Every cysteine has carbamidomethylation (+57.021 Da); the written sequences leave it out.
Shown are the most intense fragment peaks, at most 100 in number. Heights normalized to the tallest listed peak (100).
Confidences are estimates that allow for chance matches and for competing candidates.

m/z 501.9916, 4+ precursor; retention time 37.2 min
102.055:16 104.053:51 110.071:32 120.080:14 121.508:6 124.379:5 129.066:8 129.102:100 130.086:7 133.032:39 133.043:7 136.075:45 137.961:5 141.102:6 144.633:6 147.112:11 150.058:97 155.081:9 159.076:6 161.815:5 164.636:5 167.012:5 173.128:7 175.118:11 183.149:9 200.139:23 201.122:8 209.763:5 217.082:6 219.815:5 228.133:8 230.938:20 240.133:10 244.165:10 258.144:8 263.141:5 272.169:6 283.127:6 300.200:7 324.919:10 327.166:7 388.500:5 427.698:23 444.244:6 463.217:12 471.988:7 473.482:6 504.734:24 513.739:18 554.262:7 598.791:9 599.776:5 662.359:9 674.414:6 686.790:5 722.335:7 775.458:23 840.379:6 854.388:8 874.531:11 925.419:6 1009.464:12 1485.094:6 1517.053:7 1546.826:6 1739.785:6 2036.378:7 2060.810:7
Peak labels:
y1 +M	150.058
y6	722.335
b8	854.388
b8^2+	427.698
b9 +A	925.419
b9^2+	463.217
b10^2+ +T	513.739
b12^2+ +VA	598.791
b10-H2O^2+	504.734
b11-H2O^2+	554.262
b17-NH3	1739.785
internal-VAS-H2O	240.133
internal-VAS	258.144
internal-KESV	444.244
immonium E	102.055
immonium M	104.053
immonium H	110.071
immonium Y	136.075
ID: HYRGPAGDATVASEKESVM
How sure: 90%
PTMs: none; Precursor mass error: +0.1 ppm; Protein match: Neutral amino acid transporter B(0) (SLC1A5, Q15758); Protein positions: 523-541; Organism: Homo sapiens; Stretches of unproven order: H1-D8, V11-A12, E14-V18

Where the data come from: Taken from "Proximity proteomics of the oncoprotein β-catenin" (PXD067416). The specimen is from Homo sapiens. Sample details: strain: HEK293T; material: cells, streptavidin pull-down of biotinylated proteins; treatment: biotin; dose: 500 µM biotin; time: 3 h biotin labelling; medium: DMEM with 10% fetal bovine serum. Peptides were produced with trypsin as the protease. Measured on LTQ Orbitrap Velos (HCD).